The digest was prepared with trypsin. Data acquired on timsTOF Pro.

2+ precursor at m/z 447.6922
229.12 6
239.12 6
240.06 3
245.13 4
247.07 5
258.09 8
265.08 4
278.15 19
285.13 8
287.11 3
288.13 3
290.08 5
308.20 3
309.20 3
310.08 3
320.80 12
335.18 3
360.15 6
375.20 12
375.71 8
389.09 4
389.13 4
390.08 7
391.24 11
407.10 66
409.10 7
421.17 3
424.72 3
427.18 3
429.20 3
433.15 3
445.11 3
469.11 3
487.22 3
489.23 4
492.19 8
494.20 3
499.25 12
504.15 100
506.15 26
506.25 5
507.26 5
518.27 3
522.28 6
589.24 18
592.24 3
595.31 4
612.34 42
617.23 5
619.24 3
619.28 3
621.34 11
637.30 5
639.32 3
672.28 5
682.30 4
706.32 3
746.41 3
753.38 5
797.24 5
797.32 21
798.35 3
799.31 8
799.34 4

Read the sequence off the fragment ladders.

The neutral mass calculated from the precursor m/z 447.6922 and charge 2+ is 893.370 Da.

y series (read from the C-terminus; start 19.018, water plus a proton):
y2 278.15: +259.13 = a gap that could be K + M
y3 391.24: +113.09 = L/I
y4 506.25: +115.01 = D
y5 637.30: +131.05 = M
y6 797.32: +160.02 = C(+57.02)
From: last y ion; to: whole peptide (MH+); difference: 97.06 = P

b series, N-terminal end first, starting from the mass of a proton (1.007):
b2 258.09: +257.08 = a gap that could be C(+57.02) + P, or E + Q
b3 389.13: +131.04 = M
b4 504.15: +115.02 = D
b5 617.23: +113.08 = L/I
Step from the final b ion to the whole peptide (MH+ - H2O): 259.14 = a gap that could be K + M

What the steps support is PC[Carbamidomethyl]MDL{259.13}; they leave the rest open. Leu and Ile weigh the same, so both are written L.

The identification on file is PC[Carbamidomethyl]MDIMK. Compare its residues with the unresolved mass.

The gap of 259.13 is MK, calculated 259.135.
The peptide's calculated mass is 893.381 Da.

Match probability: 95%
Fragment matches:
  278.15 y2
  391.24 y3
  506.25 y4
  637.30 y5
  797.32 y6
  258.09 b2
  389.13 b3
  504.15 b4
  617.23 b5
  489.23 y4-NH3
  619.28 y5-H2O
  589.24 a5
  360.15 int MDI
  407.10 int C[Carbamidomethyl]MD